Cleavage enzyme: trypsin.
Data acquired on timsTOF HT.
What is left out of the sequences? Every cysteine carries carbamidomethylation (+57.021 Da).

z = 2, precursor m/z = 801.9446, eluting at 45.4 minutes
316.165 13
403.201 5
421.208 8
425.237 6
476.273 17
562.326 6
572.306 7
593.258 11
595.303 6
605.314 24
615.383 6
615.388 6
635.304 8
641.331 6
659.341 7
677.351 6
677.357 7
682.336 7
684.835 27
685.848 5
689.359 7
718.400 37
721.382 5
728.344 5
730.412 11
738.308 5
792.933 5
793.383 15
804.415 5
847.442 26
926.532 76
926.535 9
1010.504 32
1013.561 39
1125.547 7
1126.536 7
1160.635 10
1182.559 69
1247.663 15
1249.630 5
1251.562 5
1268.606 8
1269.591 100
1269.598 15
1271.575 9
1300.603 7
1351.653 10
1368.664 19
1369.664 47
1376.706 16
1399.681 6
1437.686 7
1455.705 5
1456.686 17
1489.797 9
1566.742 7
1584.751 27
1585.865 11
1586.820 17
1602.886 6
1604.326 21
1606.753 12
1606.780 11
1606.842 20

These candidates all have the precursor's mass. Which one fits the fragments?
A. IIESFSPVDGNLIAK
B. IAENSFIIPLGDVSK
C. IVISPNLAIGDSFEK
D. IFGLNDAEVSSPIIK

Final answer: A, IIESFSPVDGNLIAK.

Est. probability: 99%
Peak identities: {"y(9)": 926.532, "y(10)": 1013.561, "y(13)": 1376.706, "y(12)": 1247.663, "y(7)": 730.412, "y(11)": 1160.635, "y(14)": 1489.797, "b(6)-18": 659.341, "b(5)-18": 572.306, "b(4)-18": 425.237, "y(6)": 615.383, "b(6)": 677.351, "p-18(2+)": 792.933}